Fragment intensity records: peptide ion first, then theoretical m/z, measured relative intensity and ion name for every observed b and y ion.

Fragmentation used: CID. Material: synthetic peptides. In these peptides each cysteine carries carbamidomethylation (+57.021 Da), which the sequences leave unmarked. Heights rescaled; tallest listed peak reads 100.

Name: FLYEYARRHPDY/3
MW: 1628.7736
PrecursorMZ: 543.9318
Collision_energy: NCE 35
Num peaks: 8
261.160 7 b(2)
394.161 2 y(3)
457.733 2 y(7)++
603.786 6 y(9)++
618.817 4 b(9)++
685.318 100 y(10)++
724.857 6 b(11)++
741.860 15 y(11)++

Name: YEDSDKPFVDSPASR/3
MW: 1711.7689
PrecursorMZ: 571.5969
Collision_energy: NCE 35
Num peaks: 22
215.624 2 y(4)++
293.113 16 b(2)
333.188 2 y(3)
408.140 4 b(3)
430.241 10 y(4)
488.248 2 y(9)++
491.711 1 b(8)++
495.172 2 b(4)
517.273 8 y(5)
541.245 2 b(9)++
552.296 4 y(10)++
598.759 4 b(10)++
610.199 7 b(5)
632.300 11 y(6)
642.275 5 b(11)++
653.325 11 y(12)++
710.839 100 y(13)++
731.368 1 y(7)
775.360 10 y(14)++
975.489 2 y(9)
982.415 2 b(8)
1081.484 1 b(9)

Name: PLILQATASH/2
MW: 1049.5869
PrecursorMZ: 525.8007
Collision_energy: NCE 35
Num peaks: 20
156.077 5 y(1)
211.144 48 b(2)
243.109 9 y(2)
314.146 14 y(3)
324.228 46 b(3)
364.190 3 y(7)++
415.194 26 y(4)
420.732 11 y(8)++
437.312 29 b(4)
477.274 5 y(9)++
486.231 33 y(5)
565.371 17 b(5)
614.289 44 y(6)
636.408 16 b(6)
727.373 81 y(7)
737.456 9 b(7)
808.493 4 b(8)
840.457 100 y(8)
895.525 9 b(9)
953.541 10 y(9)

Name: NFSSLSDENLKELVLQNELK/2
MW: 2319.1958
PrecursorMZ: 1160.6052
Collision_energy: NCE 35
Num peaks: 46
389.239 2 y(3)
436.183 2 b(4)
503.282 28 y(4)
549.267 4 b(5)
618.299 3 b(11)++
631.341 21 y(5)
636.299 1 b(6)
682.820 2 b(12)++
720.925 2 y(12)++
739.362 2 b(13)++
744.425 100 y(6)
751.326 7 b(7)
785.446 8 y(13)++
788.896 2 b(14)++
842.959 4 y(14)++
843.493 46 y(7)
845.438 6 b(15)++
880.368 6 b(8)
886.475 14 y(15)++
909.468 3 b(16)++
943.017 17 y(16)++
956.578 54 y(8)
966.489 4 b(17)++
986.534 25 y(17)++
994.411 8 b(9)
1030.050 61 y(18)++
1031.010 18 b(18)++
1085.620 76 y(9)
1087.552 10 b(19)++
1103.584 17 y(19)++
1107.495 30 b(10)
1213.715 59 y(10)
1235.590 7 b(11)
1326.799 24 y(11)
1364.633 27 b(12)
1440.842 37 y(12)
1477.717 33 b(13)
1569.885 49 y(13)
1576.785 64 b(14)
1684.912 22 y(14)
1689.869 25 b(15)
1771.944 36 y(15)
1817.928 16 b(16)
1885.028 6 y(16)
1931.971 4 b(17)
1972.060 5 y(17)

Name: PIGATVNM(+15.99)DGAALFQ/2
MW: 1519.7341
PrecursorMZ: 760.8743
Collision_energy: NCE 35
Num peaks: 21
294.145 43 y(2)
339.203 1 b(4)
407.229 13 y(3)
440.250 1 b(5)
478.266 10 y(4)
539.319 11 b(6)
549.303 4 y(5)
606.325 5 y(6)
653.362 5 b(7)
721.352 6 y(7)
800.397 2 b(8)
868.387 3 y(8)
915.424 5 b(9)
972.445 4 b(10)
982.430 18 y(9)
1043.483 14 b(11)
1081.498 2 y(10)
1114.520 39 b(12)
1182.546 2 y(11)
1227.604 100 b(13)
1374.672 45 b(14)

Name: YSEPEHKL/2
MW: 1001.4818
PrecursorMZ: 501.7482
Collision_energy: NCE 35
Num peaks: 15
251.103 17 b(2)
260.197 11 y(2)
312.179 4 y(5)++
376.701 2 y(6)++
380.145 9 b(3)
397.256 17 y(3)
420.217 19 y(7)++
436.201 17 b(7)++
477.198 19 b(4)
606.241 9 b(5)
623.351 100 y(5)
743.299 13 b(6)
752.394 26 y(6)
839.426 13 y(7)
871.394 2 b(7)

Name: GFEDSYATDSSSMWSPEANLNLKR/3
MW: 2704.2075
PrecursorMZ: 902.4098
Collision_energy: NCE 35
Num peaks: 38
334.140 2 b(3)
379.238 1 y(6)++
414.756 1 y(7)++
449.167 4 b(4)
479.277 1 y(8)++
527.804 8 y(9)++
530.341 2 y(4)
536.199 6 b(5)
571.320 14 y(10)++
643.425 3 y(5)
664.359 8 y(11)++
699.262 10 b(6)
729.880 4 y(12)++
757.468 4 y(6)
770.299 15 b(7)
773.396 9 y(13)++
816.912 14 y(14)++
828.505 12 y(7)
860.428 25 y(15)++
871.347 14 b(8)
917.941 23 y(16)++
957.548 3 y(8)
968.465 66 y(17)++
986.374 8 b(9)
1003.984 100 y(18)++
1054.600 4 y(9)
1073.406 2 b(10)
1085.515 43 y(19)++
1129.031 30 y(20)++
1141.632 4 y(10)
1160.438 3 b(11)
1186.545 43 y(21)++
1247.470 2 b(12)
1251.066 9 y(22)++
1266.055 2 b(23)++
1378.510 2 b(13)
1564.590 1 b(14)
1651.622 2 b(15)

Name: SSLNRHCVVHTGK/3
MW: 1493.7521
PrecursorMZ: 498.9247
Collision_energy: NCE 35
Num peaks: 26
147.113 11 y(1)
175.071 8 b(2)
204.134 8 y(2)
221.624 5 y(4)++
271.158 3 y(5)++
305.182 26 y(3)
348.183 34 b(6)++
400.708 34 y(7)++
428.198 45 b(7)++
442.241 24 y(4)
469.237 26 y(8)++
477.732 66 b(8)++
527.267 21 b(9)++
541.309 37 y(5)
547.288 8 y(9)++
558.299 24 b(5)
595.796 68 b(10)++
604.309 92 y(10)++
640.378 37 y(6)
646.320 24 b(11)++
660.851 100 y(11)++
674.831 100 b(12)++
695.358 34 b(6)
704.367 21 y(12)++
800.408 26 y(7)
1053.526 11 b(9)

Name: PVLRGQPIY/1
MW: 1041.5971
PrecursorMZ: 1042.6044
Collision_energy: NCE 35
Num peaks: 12
310.213 1 b(3)
392.218 2 y(3)
466.314 11 b(4)
520.277 2 y(4)
523.335 11 b(5)
577.298 3 y(5)
651.394 13 b(6)
733.399 5 y(6)
748.446 3 b(7)
846.483 4 y(7)
861.531 100 b(8)
945.552 2 y(8)

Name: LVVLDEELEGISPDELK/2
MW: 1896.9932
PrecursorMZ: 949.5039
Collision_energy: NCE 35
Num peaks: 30
389.239 2 y(3)
425.312 1 b(4)
504.266 1 y(4)
540.339 2 b(5)
601.319 63 y(5)
669.382 2 b(6)
679.838 1 y(12)++
688.351 100 y(6)
737.351 1 y(13)++
793.893 9 y(14)++
798.424 9 b(7)
801.435 9 y(7)
843.428 6 y(15)++
858.457 45 y(8)
892.962 3 y(16)++
911.508 13 b(8)
987.499 16 y(9)
1040.551 25 b(9)
1097.573 19 b(10)
1100.583 11 y(10)
1210.656 64 b(11)
1229.626 5 y(11)
1297.689 56 b(12)
1358.669 3 y(12)
1394.741 1 b(13)
1473.696 3 y(13)
1586.780 3 y(14)
1638.811 2 b(15)
1685.848 2 y(15)
1751.895 6 b(16)

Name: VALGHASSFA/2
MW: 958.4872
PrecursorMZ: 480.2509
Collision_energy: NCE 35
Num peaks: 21
171.113 35 b(2)
237.123 33 y(2)
239.642 3 b(5)++
284.197 11 b(3)
310.145 16 y(6)++
318.677 21 b(7)++
324.155 13 y(3)
341.218 8 b(4)
362.193 3 b(8)++
395.198 75 y(8)++
411.187 13 y(4)
430.717 24 y(9)++
435.727 98 b(9)++
549.314 24 b(6)
619.283 11 y(6)
636.346 16 b(7)
676.305 22 y(7)
723.378 29 b(8)
789.389 100 y(8)
860.426 5 y(9)
870.447 17 b(9)

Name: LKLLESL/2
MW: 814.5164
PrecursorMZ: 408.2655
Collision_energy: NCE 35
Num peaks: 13
132.102 20 y(1)
219.134 44 y(2)
242.186 63 b(2)
342.718 10 b(6)++
348.177 53 y(3)
351.723 2 y(6)++
355.270 12 b(3)
461.261 9 y(4)
468.354 73 b(4)
574.345 100 y(5)
597.397 57 b(5)
684.429 46 b(6)
702.440 16 y(6)

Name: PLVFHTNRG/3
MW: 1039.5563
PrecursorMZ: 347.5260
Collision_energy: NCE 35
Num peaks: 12
211.144 19 b(2)
232.140 12 y(2)
292.649 23 y(5)++
297.674 31 b(5)++
310.213 8 b(3)
366.183 19 y(6)++
405.219 8 b(7)++
415.717 73 y(7)++
447.231 46 y(4)
457.281 12 b(4)
472.259 100 y(8)++
584.290 8 y(5)